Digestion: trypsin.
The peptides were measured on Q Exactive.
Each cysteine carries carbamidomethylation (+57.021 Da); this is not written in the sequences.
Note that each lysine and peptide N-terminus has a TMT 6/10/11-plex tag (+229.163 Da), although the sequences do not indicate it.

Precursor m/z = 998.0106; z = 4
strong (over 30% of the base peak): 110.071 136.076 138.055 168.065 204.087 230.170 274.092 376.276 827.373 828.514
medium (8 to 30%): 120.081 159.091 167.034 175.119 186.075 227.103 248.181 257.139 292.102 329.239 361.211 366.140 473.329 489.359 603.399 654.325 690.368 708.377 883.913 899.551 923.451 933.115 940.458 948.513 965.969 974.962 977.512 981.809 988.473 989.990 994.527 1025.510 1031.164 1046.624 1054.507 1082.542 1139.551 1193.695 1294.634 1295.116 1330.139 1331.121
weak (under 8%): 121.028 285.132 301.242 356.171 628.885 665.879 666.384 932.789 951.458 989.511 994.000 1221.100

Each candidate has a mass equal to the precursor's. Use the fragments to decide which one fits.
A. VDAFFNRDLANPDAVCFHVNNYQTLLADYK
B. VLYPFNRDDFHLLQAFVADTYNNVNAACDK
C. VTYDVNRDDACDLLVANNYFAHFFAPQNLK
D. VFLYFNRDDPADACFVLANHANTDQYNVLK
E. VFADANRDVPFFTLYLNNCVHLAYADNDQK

C, VTYDVNRDDACDLLVANNYFAHFFAPQNLK.

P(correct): 99%
Assignments:
110.071: H immonium
120.081: F immonium
136.076: Y immonium
230.170: tag ion
301.242: a1
329.239: b1
356.171: internal FAH
376.276: y1
489.359: y2
603.399: y3
654.325: b9(2+)
665.879: y9(2+)
666.384: y9(2+) isotope
690.368: b4-H2O
708.377: b4
827.373: b12(2+)
828.514: y5
883.913: b13(2+)
899.551: y6
932.789: b22(3+)
940.458: b14(2+)
981.809: b23(3+)
989.990: b15(2+)
1025.510: b16(2+)
1046.624: y7
1054.507: b25(3+)
1082.542: b17(2+)
1139.551: b18(2+)
1193.695: y8
1294.634: b20(2+)
1330.139: b21(2+)